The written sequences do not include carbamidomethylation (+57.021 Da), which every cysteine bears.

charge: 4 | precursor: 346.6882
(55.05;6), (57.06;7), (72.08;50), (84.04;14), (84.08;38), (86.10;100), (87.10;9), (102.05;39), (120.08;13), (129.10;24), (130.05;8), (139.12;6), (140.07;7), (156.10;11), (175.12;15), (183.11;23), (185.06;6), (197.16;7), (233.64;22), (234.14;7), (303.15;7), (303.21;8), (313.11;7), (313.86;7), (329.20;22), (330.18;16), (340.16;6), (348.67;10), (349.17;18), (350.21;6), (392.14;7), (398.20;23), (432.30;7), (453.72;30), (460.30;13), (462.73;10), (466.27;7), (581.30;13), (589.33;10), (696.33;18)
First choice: KAFLEVDDYKR (very high, 99%)
Modifications: none
Precursor error: +3.1 ppm
Matched intensity: 79%
Bonds covered: 7 of 10
Protein's organism: Haloferax mediterranei
Precursor neutral mass: 1382.724 Da
Labelled peaks:
| m/z | ion |
|---|---|
| 72.08 | immonium V |
| 84.04 | immonium E-18 |
| 84.08 | immonium K-17 |
| 86.10 | immonium L/I |
| 87.10 | immonium L/I M+1 |
| 102.05 | immonium E |
| 120.08 | immonium F |
| 175.12 | y1 |
| 183.11 | b2-17 |
| 233.64 | y3^2 |
| 303.21 | y2 |
| 329.20 | b3-18 |
| 330.18 | b3-17 |
| 340.16 | y5-17^2 |
| 348.67 | y5^2 |
| 398.20 | y6^2 |
| 432.30 | a4 |
| 453.72 | y7-18^2 |
| 460.30 | b4 |
| 462.73 | y7^2 |
| 466.27 | y3 |
| 581.30 | y4 |
| 589.33 | b5 |
| 696.33 | y5 |

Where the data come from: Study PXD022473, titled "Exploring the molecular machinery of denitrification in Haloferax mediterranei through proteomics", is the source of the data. The sample was prepared from Haloferax mediterranei ATCC 33500. Conditions of this sample: strain: R-4 (ATCC 33500); material: membrane fraction (detergent micelles); genotype: wild type; treatment: anaerobic with 50 mM nitrate (denitrifying); time: 6 days anaerobic incubation; medium: 20% salt water with 0.5% yeast extract; extract: Triton X-100 solubilised membrane proteins; method: reversed-phase peptide LC, positive ESI QTOF, Auto MS/MS. Cleavage enzyme: trypsin. Fragmentation by CID.